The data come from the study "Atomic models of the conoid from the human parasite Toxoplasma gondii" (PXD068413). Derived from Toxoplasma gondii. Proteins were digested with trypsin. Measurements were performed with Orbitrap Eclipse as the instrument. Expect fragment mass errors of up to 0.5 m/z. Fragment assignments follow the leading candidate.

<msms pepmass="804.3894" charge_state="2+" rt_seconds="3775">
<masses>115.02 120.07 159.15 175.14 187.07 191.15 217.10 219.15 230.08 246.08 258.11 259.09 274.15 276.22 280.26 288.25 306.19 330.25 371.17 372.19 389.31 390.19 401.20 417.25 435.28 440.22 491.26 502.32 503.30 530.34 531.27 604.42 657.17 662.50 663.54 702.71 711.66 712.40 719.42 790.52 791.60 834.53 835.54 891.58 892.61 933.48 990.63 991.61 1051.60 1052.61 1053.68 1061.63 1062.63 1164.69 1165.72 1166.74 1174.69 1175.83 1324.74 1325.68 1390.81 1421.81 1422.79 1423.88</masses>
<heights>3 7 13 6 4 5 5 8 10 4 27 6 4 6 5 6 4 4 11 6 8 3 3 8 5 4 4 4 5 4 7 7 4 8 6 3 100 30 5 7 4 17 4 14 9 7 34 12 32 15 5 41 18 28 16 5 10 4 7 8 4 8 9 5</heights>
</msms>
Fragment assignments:
- 711.66: y11++
- 1051.60: y8
- 1164.69: y9
- 1165.72: y9 isotope
- 1052.61: y8 isotope
- 891.58: y7
- 159.15: a2
- 1422.79: y11 isotope
- 892.61: y7 isotope
- 389.31: y3
- 1421.81: y11
- 662.50: y5
- 1324.74: y10
- 790.52: y6
- 276.22: y2
- 175.14: y1
- 187.07: b2
- 791.60: y6 isotope
- 502.32: y4
- 390.19: y3 isotope
Interpretation: SVPC[Carbamidomethyl]LC[Carbamidomethyl]TQC[Carbamidomethyl]ILTR [confident]
Theoretical neutral mass: 1606.7630 Da | Precursor mass error: +0.8 ppm | Explained intensity: 44% | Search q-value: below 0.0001 | From protein: B-box zinc finger domain-containing protein (TGME49_299190, A0A125YX97) | Protein positions: 447-459 | Observed mass: 1606.764 Da